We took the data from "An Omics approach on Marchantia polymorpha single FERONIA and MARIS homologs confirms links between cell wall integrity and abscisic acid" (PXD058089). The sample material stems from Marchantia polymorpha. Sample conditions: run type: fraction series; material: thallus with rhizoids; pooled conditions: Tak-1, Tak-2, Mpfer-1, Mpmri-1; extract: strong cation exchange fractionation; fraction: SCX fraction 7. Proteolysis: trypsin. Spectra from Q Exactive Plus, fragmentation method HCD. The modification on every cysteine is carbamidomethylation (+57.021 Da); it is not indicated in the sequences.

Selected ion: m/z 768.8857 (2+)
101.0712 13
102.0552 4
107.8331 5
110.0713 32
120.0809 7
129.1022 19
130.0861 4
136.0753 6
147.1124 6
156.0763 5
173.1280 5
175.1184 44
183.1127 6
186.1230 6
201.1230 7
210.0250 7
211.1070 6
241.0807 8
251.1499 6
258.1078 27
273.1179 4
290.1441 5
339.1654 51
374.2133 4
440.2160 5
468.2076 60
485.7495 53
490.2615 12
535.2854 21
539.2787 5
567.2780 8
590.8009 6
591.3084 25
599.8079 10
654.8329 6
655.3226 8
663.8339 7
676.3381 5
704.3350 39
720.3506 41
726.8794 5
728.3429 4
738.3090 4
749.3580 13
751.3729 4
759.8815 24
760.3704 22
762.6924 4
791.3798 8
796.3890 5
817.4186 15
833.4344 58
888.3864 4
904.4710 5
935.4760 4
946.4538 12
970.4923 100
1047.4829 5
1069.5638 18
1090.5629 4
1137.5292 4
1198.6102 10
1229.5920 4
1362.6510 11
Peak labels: [(101.0712, "Imm-Q"), (102.0552, "Imm-E"), (110.0713, "Imm-H"), (173.1280, "SL-CO internal"), (175.1184, "y1"), (183.1127, "a2"), (201.1230, "SL internal"), (211.1070, "b2"), (251.1499, "HL internal"), (258.1078, "QE internal"), (273.1179, "y2-NH3"), (290.1441, "y2"), (339.1654, "b3"), (440.2160, "a4"), (468.2076, "b4"), (485.7495, "y8++"), (490.2615, "y4"), (535.2854, "y9++"), (539.2787, "a5"), (567.2780, "b5"), (590.8009, "y10-H2O++"), (591.3084, "y5"), (599.8079, "y10++"), (654.8329, "y11-H2O++"), (655.3226, "y11-NH3++"), (663.8339, "y11++"), (676.3381, "a6"), (704.3350, "b6"), (720.3506, "y6"), (759.8815, "precursor-H2O++"), (760.3704, "precursor-NH3++"), (817.4186, "b7"), (833.4344, "y7"), (946.4538, "b8"), (970.4923, "y8"), (1069.5638, "y9"), (1198.6102, "y10"), (1362.6510, "b12")]
Peptide matches:
1) (pyro)-QVQEVHLETSLDR, probability 0.99
PTMs: cyclisation to pyroglutamate on the N-terminus
Monoisotopic mass: 1535.7580 Da
Source protein: S1 motif domain-containing protein (Mp_6g19820, A0AAF6BTY2)
Precursor neutral mass: 1535.757 Da
Order not shown by the fragments: Q1-V2, S10-L11